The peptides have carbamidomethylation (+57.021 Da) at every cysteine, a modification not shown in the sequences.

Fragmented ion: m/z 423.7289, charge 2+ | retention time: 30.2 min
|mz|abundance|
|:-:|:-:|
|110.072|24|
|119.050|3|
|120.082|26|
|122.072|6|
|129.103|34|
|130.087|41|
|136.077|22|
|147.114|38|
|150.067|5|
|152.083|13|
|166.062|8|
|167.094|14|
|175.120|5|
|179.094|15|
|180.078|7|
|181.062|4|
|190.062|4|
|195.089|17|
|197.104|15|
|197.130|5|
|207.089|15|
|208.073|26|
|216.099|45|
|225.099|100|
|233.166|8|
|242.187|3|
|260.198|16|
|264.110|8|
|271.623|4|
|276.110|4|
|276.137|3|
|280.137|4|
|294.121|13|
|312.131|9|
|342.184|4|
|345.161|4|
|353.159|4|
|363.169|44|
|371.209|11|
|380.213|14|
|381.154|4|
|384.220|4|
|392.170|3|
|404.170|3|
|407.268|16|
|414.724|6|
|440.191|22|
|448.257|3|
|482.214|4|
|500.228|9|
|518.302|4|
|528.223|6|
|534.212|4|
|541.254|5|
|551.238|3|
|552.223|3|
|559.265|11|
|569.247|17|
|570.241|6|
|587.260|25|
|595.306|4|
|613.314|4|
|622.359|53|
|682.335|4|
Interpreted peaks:
mz,ion
147.114,y1
260.198,y2
407.268,y3
622.359,y5
380.213,y6^2+
225.099,b2
312.131,b3
440.191,b4
587.260,b5
129.103,y1-H2O
130.087,y1-NH3
242.187,y2-H2O
518.302,y4-NH3
371.209,y6-H2O^2+
207.089,b2-H2O
294.121,b3-H2O
569.247,b5-H2O
682.335,b6-H2O
197.104,a2
559.265,a5
414.724,prec-H2O^2+
216.099,internal-SQ
276.137,internal-QF
353.159,internal-HSQ
363.169,internal-SQF
500.228,internal-HSQF
110.072,imm. H
120.082,imm. F
Best candidate: SHSQFIK, probability 99%
Elemental formula: C38H59N11O11 | Precursor mass error: +4.4 ppm | Matched intensity: 72% | Bonds covered: 6 of 6 | Species: Homo sapiens

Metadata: The sample was taken from Homo sapiens. Dissociation method: HCD.